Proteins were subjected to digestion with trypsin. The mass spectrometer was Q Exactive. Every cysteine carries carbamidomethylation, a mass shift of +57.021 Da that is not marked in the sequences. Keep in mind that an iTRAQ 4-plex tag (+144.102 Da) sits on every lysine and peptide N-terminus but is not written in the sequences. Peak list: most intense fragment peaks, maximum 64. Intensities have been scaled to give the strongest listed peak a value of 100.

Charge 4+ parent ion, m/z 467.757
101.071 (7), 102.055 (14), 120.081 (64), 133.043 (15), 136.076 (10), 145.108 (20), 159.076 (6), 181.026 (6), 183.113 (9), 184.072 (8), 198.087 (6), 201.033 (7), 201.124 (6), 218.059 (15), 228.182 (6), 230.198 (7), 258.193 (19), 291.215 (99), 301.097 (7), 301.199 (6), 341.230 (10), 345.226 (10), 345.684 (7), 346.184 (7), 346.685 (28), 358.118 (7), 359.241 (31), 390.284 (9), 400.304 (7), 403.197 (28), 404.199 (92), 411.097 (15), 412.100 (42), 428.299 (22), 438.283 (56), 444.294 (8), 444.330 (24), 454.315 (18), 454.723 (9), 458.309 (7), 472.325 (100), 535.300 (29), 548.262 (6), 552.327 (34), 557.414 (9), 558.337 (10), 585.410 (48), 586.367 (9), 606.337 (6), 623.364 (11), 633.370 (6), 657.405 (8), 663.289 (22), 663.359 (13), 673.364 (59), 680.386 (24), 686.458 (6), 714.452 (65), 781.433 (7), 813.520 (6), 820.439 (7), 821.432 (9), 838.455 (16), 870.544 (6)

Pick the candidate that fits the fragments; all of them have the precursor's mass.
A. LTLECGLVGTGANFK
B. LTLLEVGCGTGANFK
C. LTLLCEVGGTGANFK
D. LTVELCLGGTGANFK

Best fit: B

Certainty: probable
Ion assignments: {"291.215": "y1", "438.283": "y2", "552.327": "y3", "623.364": "y4", "680.386": "y5", "781.433": "y6", "838.455": "y7", "258.193": "b1", "359.241": "b2", "472.325": "b3", "585.410": "b4", "714.452": "b5", "813.520": "b6", "870.544": "b7", "535.300": "y3-NH3", "606.337": "y4-NH3", "663.359": "y5-NH3", "820.439": "y7-H2O", "821.432": "y7-NH3", "341.230": "b2-H2O", "454.315": "b3-H2O", "230.198": "a1", "444.330": "a3", "557.414": "a4", "686.458": "a5", "159.076": "internal GT", "218.059": "internal GC", "102.055": "Imm-E", "120.081": "Imm-F", "133.043": "Imm-C(cam)", "145.108": "cleaved tag"}